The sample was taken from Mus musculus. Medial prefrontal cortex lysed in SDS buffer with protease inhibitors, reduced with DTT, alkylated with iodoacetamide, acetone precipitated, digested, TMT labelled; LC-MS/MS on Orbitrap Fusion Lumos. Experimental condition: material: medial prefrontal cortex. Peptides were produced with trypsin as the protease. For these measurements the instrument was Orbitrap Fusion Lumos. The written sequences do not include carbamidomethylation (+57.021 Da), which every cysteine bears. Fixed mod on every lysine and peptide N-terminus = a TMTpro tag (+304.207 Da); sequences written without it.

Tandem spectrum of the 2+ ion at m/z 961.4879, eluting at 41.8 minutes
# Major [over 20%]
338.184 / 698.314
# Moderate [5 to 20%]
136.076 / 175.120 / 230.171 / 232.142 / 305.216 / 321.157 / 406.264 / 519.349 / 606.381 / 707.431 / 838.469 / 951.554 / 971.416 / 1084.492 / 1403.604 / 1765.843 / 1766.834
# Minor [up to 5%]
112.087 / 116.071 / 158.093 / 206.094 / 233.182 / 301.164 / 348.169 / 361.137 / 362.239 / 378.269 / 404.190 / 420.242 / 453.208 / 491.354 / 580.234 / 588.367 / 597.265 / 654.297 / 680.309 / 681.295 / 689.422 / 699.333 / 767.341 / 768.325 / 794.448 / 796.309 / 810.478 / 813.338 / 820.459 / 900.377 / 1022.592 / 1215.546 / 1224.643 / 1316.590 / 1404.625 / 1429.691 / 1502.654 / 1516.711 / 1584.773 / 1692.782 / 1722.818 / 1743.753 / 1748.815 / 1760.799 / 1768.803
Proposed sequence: TLSTMIASDTSGDYR - probable
Error: +9.8 ppm; Intensity explained: 76%; Backbone bonds with an ion: 13 of 14; Protein match: Annexin A7 (Anxa7, Q07076); Position in protein: 440-454; Residues the ladder does not order: S11-G12
Fragment annotation:
112.09 immonium R-NH3
136.08 immonium Y
158.09 y_1-NH3
175.12 y_1
305.22 intact tag
321.16 y_2-NH3
338.18 y_2
361.14 DTSG internal
378.27 a_1
406.26 b_1
453.21 y_3
491.35 a_2
519.35 b_2
580.23 y_5-NH3
588.37 b_3-H2O
597.27 y_5
606.38 b_3
680.31 y_6-H2O
681.30 y_6-NH3
689.42 b_4-H2O
698.31 y_6
707.43 b_4
796.31 y_7-NH3
810.48 a_5
813.34 y_7
820.46 b_5-H2O
838.47 b_5
900.38 y_8
951.55 b_6
971.42 y_9
1022.59 b_7
1084.49 y_10
1215.55 y_11
1224.64 b_9
1316.59 y_12
1403.60 y_13
1516.71 y_14
1584.77 b_13